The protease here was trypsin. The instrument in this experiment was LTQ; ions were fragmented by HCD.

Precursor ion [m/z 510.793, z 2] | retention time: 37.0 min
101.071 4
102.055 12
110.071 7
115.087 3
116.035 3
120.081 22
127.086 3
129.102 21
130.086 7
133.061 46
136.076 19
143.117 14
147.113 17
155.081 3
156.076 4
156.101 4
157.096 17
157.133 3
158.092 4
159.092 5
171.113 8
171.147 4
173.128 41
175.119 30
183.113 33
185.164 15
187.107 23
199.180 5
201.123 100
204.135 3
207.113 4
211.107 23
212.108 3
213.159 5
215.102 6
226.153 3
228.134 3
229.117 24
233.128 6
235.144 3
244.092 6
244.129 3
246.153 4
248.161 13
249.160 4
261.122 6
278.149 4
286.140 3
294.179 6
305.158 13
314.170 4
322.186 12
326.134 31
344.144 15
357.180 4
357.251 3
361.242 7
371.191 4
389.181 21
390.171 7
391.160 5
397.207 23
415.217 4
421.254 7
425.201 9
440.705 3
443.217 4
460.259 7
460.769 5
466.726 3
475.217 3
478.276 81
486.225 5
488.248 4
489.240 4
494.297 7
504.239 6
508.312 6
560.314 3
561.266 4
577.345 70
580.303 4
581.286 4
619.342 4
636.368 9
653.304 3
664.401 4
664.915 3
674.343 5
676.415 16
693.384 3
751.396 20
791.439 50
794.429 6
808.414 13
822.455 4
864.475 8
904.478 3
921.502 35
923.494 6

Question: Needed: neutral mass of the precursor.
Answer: Neutral mass = 2 × (m/z − 1.00728) = 1019.571 Da.

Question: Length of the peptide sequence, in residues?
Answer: Residues: 9.

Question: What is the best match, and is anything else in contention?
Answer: VGLDQFITK, high, 99%

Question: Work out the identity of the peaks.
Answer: y1 at 147.113; y2 at 248.161; y3 at 361.242; y4 at 508.312; y5 at 636.368; y6 at 751.396; y7 at 864.475; y8 at 921.502; b2 at 157.096; y1-NH3 at 130.086; y5-NH3 at 619.342; y8-NH3 at 904.478; a2 at 129.102; immonium Q at 101.071; immonium F at 120.081